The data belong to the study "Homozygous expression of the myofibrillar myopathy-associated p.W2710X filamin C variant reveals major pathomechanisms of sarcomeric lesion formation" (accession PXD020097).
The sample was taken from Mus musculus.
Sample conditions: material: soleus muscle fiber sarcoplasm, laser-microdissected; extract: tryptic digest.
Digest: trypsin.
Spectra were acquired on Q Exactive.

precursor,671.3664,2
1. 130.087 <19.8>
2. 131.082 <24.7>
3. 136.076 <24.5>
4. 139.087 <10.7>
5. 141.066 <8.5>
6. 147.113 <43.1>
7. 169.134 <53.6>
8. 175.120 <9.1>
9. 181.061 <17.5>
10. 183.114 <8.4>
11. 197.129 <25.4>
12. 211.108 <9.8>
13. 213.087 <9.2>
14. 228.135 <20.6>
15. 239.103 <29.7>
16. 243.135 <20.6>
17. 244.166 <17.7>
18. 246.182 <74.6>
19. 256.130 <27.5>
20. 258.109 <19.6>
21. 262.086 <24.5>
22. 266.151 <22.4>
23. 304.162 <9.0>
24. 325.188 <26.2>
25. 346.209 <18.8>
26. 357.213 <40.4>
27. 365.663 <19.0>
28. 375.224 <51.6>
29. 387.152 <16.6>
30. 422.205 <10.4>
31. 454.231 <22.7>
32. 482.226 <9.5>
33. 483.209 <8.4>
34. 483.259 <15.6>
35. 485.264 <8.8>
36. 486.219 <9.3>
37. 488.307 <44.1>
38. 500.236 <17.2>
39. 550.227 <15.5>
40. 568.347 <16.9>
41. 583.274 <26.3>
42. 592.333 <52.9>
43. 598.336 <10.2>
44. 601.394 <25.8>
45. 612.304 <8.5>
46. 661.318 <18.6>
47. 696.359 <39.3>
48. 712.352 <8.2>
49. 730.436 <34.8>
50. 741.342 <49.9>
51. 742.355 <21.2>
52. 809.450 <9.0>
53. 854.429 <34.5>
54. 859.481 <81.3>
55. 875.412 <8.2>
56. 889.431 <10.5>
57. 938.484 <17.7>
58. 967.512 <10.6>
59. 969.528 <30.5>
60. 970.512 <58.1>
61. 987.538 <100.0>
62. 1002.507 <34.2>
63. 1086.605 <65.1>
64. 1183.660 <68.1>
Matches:
1. [Carbamidomethyl]-TPVQEEIIEVK [fairly high]
Mods: carbamidomethylation on the N-terminus | Formula: C59H100N14O21 | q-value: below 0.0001 | Protein: Titin (Ttn, A2ASS6) | Position in protein: 10107-10117 | Measured neutral mass: 1340.718 Da | Stretches of unproven order: none
Identified fragments: y1-NH3 = 130.087; a1 = 131.082; y1 = 147.113; PV-CO internal = 169.134; PV internal = 197.129; a2 = 228.135; EI internal = 243.135; y2 = 246.182; b2 = 256.130; QE internal = 258.109; PVQ internal = 325.188; y3-H2O = 357.213; y3 = 375.224; QEE internal = 387.152; PVQE internal = 454.231; b4 = 483.259; y8-H2O++ = 485.264; VQEE internal = 486.219; y4 = 488.307; QEEI internal = 500.236; PVQEE internal = 583.274; y10++ = 592.333; y5 = 601.394; b5 = 612.304; PVQEEI internal = 696.359; y6 = 730.436; b6 = 741.342; b7 = 854.429; y7 = 859.481; b8 = 967.512; y8-H2O = 969.528; y8-NH3 = 970.512; y8 = 987.538; y9 = 1086.605; y10 = 1183.660